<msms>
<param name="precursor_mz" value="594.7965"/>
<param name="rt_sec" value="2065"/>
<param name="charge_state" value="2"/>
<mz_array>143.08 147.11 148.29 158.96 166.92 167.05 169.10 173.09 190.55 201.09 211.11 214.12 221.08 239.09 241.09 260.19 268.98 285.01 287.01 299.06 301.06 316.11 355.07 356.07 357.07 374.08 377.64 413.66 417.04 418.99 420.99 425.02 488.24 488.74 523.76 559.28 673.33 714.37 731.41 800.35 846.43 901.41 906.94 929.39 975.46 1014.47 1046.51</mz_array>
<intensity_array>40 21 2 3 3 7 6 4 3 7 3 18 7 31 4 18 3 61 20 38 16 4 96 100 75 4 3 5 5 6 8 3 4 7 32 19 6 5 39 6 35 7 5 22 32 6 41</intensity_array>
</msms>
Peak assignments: 147.11 is y1 | 260.19 is y2 | 731.41 is y6 | 846.43 is y7 | 975.46 is y8 | 488.24 is y8²⁺ | 1046.51 is y9 | 523.76 is y9²⁺ | 559.28 is y10²⁺ | 143.08 is b2 | 214.12 is b3 | 800.35 is b8 | 929.39 is b9 | 714.37 is y6-NH3 | 316.11 is int(AED)
Peptide matches:
* AAAEDGEREIK (confidence 0.99)
Modified residues: none
Theoretical neutral mass: 1187.5782 Da
Error: +0.2 ppm
Share of listed intensity explained: 38%
Bond coverage: 8 of 10
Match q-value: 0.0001
Taxon: Bdellovibrio bacteriovorus
Residues the ladder does not order: G6-R8

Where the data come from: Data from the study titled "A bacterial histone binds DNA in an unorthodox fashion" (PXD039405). Conditions of this sample: organism: Bdellovibrio bacteriovorus; material: cells; extract: whole cell extract; method: Q Exactive, HCD, 120 min gradient. The protease used was trypsin. MS/MS fragmentation: HCD.